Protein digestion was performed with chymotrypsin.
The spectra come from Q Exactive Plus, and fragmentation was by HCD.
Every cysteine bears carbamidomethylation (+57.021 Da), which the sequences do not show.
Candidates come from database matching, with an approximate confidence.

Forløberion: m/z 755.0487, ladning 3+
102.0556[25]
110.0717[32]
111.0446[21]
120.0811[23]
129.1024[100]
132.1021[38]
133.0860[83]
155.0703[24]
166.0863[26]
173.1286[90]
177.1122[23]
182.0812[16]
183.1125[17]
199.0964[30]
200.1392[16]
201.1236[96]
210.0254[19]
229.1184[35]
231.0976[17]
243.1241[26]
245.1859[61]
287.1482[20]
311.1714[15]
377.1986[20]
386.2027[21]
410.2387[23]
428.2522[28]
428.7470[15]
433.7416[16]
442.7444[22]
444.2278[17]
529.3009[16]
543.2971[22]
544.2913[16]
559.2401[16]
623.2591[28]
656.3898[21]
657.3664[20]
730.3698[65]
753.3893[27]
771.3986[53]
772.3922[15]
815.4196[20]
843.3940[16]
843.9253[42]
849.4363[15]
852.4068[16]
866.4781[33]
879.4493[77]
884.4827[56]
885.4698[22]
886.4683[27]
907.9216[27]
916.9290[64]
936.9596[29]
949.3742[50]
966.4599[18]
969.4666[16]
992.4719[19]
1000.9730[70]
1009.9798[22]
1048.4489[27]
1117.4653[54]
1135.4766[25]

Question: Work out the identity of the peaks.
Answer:
- y1 +L, 132.1021
- y2 +L, 245.1859
- b4, 428.2522
- b5 +T, 529.3009
- b7 +QN, 771.3986
- b7++, 386.2027
- b8 +L, 884.4827
- b8++, 442.7444
- b15++, 852.4068
- b16++ +E, 916.9290
- b17++ +V, 966.4599
- b18++ +S, 1009.9798
- b3-H2O, 311.1714
- b4-H2O, 410.2387
- b7-H2O, 753.3893
- b7-H2O++, 377.1986
- b8-H2O, 866.4781
- b8-H2O++, 433.7416
- b16-H2O++, 907.9216
- b18-H2O++, 1000.9730
- a1, 102.0556

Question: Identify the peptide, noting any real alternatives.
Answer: EAKVTQNLPM(+15.99)KEGCTEVSLL, high

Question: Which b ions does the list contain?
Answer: b4, b5, b7, b8, b15, b16, b17 and b18.

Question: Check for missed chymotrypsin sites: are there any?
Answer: The peptide has 1, after L19.